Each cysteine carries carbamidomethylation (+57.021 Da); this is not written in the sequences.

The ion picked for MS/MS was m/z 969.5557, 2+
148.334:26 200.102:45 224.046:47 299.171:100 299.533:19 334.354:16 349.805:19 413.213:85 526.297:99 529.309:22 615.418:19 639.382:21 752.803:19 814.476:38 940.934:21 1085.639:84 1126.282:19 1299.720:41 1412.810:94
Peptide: (carb)-GVVNILDVASILATPKER (confidence 40%); alternatively other (confidence 60%)
Observed mass: 1937.097 Da
Fragment matches:
y4: 529.309
y7 +LAT: 814.476
y10 +ASI: 1085.639
y12 +DV: 1299.720
y13 +L: 1412.810
b2 +(carb)-GV: 200.102
b3 +V: 299.171
b4 +N: 413.213
b5 +I: 526.297
b6 +L: 639.382

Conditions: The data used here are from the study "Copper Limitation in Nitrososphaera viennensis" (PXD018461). The sample material stems from Nitrososphaera viennensis EN76. Sample details: strain: EN76; material: cells; treatment: copper limitation (TETA chelator); time: 13 days; extract: TRIzol protein extract. Digest: trypsin. Tandem mass spectra were obtained on Q Exactive Plus. Fragments with a clear isotope pattern were recalculated as singly charged ions.